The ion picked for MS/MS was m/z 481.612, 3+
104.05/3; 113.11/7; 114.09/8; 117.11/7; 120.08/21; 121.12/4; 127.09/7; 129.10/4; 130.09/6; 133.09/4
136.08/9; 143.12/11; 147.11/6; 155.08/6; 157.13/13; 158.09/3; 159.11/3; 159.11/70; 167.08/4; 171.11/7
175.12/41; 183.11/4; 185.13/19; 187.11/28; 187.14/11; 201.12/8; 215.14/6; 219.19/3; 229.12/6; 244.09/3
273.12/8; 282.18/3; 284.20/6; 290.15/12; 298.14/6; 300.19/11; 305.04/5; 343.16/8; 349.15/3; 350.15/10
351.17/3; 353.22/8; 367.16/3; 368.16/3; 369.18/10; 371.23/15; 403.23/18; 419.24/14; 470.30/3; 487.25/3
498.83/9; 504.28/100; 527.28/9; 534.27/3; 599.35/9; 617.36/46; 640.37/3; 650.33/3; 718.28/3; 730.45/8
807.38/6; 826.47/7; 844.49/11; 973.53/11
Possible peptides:
* SVLAVENLLTLDR (very strong, 99%)
Mods: none
Formula: C63H111N17O21
Cleavages seen: 11 of 12
Protein: Kinesin-like protein KIF13B (KIF13B, Q9NQT8)
Residues: 1346-1358
Species: Homo sapiens
Fragment assignments:
504.28  y4
159.11  a2
617.36  y5
175.12  y1
187.11  b2
185.13  internal LA
403.23  y3
371.23  b4
157.13  internal LA-CO
290.15  y2
300.19  b3
143.12  internal AV-CO
973.53  y8
187.14  internal LT-CO
844.49  y7
599.35  b6
353.22  b4-H2O
343.16  internal VEN
201.12  internal VE-CO
730.45  y6
273.12  y2-NH3
826.47  b8
171.11  internal AV
215.14  internal LT
229.12  internal VE
284.20  internal VLA
244.09  internal EN
282.18  b3-H2O
487.25  y4-NH3
470.30  b5
158.09  y1-NH3

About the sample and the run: The sample was taken from Homo sapiens. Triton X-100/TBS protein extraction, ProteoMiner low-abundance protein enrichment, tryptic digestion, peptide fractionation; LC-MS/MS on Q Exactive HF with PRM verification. Proteolysis was carried out with trypsin. The spectra were recorded with HCD fragmentation.